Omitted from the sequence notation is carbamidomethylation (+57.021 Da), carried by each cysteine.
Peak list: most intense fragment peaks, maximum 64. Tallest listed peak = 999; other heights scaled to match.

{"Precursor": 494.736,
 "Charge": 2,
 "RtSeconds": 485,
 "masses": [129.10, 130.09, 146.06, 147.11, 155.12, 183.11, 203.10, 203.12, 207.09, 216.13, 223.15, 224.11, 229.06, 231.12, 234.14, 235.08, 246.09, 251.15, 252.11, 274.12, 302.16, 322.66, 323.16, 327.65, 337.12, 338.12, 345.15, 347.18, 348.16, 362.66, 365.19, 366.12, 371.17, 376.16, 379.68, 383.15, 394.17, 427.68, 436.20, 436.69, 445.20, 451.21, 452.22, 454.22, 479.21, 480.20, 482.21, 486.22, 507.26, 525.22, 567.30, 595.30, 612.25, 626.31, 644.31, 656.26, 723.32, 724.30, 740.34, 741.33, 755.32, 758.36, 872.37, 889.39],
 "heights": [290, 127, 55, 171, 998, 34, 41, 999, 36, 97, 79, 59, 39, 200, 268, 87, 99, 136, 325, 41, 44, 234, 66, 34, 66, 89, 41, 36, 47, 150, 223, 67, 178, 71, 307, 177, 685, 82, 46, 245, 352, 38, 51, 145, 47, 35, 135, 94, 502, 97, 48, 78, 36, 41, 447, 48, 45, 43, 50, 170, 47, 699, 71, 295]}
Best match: VMNHICSK
Confidence in the match: 90%
Molecular formula: C40H69N13O12S2
Monoisotopic mass: 987.4630 Da
Intensity explained: 78%
Backbone bonds with an ion: 7 of 7
From protein: Afamin (AFM, P43652)
Species: Homo sapiens
Precursor neutral mass: 987.457 Da
Peak annotations: [(203.12, "a2"), (758.36, "y6"), (394.17, "y3"), (507.26, "y4"), (644.31, "y5"), (445.20, "y7++"), (252.11, "NH internal"), (379.68, "y6++"), (889.39, "y7"), (129.10, "y1-H2O"), (234.14, "y2"), (436.69, "y7-NH3++"), (322.66, "y5++"), (365.19, "NHI internal"), (231.12, "b2"), (371.17, "y6-NH3++"), (383.15, "MNH internal"), (147.11, "y1"), (741.33, "y6-NH3"), (454.22, "a4"), (251.15, "HI internal"), (482.21, "b4"), (130.09, "y1-NH3"), (246.09, "MN internal"), (216.13, "y2-H2O"), (525.22, "NHIC internal"), (486.22, "p-NH3++"), (223.15, "HI-CO internal"), (595.30, "b5"), (872.37, "y7-NH3"), (376.16, "y3-H2O"), (224.11, "NH-CO internal"), (740.34, "y6-H2O"), (567.30, "a5"), (755.32, "b6"), (436.20, "y7-H2O++"), (345.15, "b3"), (274.12, "IC internal"), (626.31, "y5-H2O")]

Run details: This sample is of Homo sapiens origin. Sample conditions: material: serum; clinical group: HLA-conferred type 1 diabetes risk; time: time of delivery. The protease used was trypsin. Spectra were recorded on Q Exactive HF using HCD fragmentation.